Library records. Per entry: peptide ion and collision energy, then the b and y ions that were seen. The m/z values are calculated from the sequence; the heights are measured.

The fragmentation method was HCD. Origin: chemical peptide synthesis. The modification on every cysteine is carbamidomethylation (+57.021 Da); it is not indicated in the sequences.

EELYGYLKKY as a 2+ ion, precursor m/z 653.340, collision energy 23
182.081=22 y1 | 259.092=100 b2 | 310.176=57 y2 | 372.177=58 b3 | 386.224=2 y6^2+ | 438.271=23 y3
467.755=19 y7^2+ | 524.297=70 y8^2+ | 535.240=8 b4 | 551.355=19 y4 | 562.803=39 b9^2+ | 588.819=28 y9^2+
592.261=5 b5 | 714.419=12 y5 | 755.325=8 b6 | 771.440=66 y6 | 868.409=8 b7 | 934.503=54 y7
996.504=5 b8 | 1047.587=29 y8 | 1124.599=8 b9

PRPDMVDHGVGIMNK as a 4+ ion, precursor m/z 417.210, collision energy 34
147.113=66 y1 | 233.624=41 b4^2+ | 254.161=56 b2 | 261.156=51 y2 | 299.144=3 b5^2+ | 316.817=23 b8^3+
335.824=3 b9^3+ | 392.196=40 y3 | 406.192=18 b7^2+ | 428.229=11 y8^2+ | 466.241=64 b4 | 474.721=38 b8^2+
485.742=8 y9^2+ | 503.232=100 b9^2+ | 505.280=4 y4 | 552.766=20 b10^2+ | 562.302=33 y5 | 581.277=76 b11^2+
597.281=32 b5 | 696.350=15 b6 | 718.392=16 y7 | 811.377=41 b7 | 855.451=4 y8

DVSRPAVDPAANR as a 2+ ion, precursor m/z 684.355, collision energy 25
175.119=3 y1 | 215.103=1 b2 | 302.135=1 b3 | 455.741=2 y9^2+ | 458.236=5 b4 | 528.289=100 y5
626.841=21 y12^2+ | 725.394=3 b7 | 840.421=88 b8 | 910.474=7 y9 | 1008.511=1 b10 | 1079.548=1 b11
1193.591=3 b12

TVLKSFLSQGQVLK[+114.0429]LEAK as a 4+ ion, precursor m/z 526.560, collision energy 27
147.113=15 y1 | 201.123=72 b2 | 218.150=37 y2 | 314.207=4 b3 | 338.705=1 b6^2+ | 347.193=13 y3
351.711=6 y5^2+ | 395.247=4 b7^2+ | 408.253=27 y6^2+ | 438.763=5 b8^2+ | 438.917=7 y11^3+ | 457.787=15 y7^2+
460.277=42 y4 | 502.792=6 b9^2+ | 521.816=5 y8^2+ | 529.334=3 b5 | 531.303=11 b10^2+ | 550.327=24 y9^2+
595.332=12 b11^2+ | 597.344=18 y15^3+ | 614.356=16 y10^2+ | 629.363=23 b16^3+ | 635.039=100 y16^3+ | 644.867=7 b12^2+
657.872=67 y11^2+ | 668.061=10 y17^3+ | 676.403=41 b6 | 702.414=75 y5 | 714.414=18 y12^2+ | 787.949=4 y13^2+
789.487=18 b7 | 815.499=77 y6 | 822.478=4 b14^2+ | 831.465=30 y14^2+ | 895.512=5 y15^2+ | 914.567=34 y7
1042.625=5 y8 | 1099.647=17 y9 | 1189.658=3 b11

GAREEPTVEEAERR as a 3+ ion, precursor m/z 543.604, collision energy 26
129.066=1 b2 | 166.114=100 y2^2+ | 175.119=15 y1 | 266.154=18 y4^2+ | 285.167=4 b3 | 320.656=1 b6^2+
330.675=29 y5^2+ | 331.220=3 y2 | 371.180=4 b7^2+ | 395.196=4 y6^2+ | 420.714=3 b8^2+ | 485.235=6 b9^2+
495.254=3 y8^2+ | 531.300=3 y4 | 549.757=3 b10^2+ | 660.342=3 y5 | 672.823=11 y11^2+ | 727.847=21 b13^2+
741.353=9 b7 | 969.464=8 b9 | 1098.506=4 b10 | 1298.586=21 b12

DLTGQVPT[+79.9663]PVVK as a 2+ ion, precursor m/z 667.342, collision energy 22
147.113=6 y1 | 229.118=13 b2 | 246.181=2 y2 | 330.166=16 b3 | 387.187=4 b4 | 442.302=6 y4
474.252=3 y8^2+ | 502.762=3 y9^2+ | 515.246=16 b5 | 553.286=27 y10^2+ | 609.828=2 y11^2+ | 614.314=39 b6
720.369=100 y6 | 819.438=36 y7 | 947.496=4 y8 | 1004.518=28 y9 | 1105.565=11 y10 | 1187.571=3 b11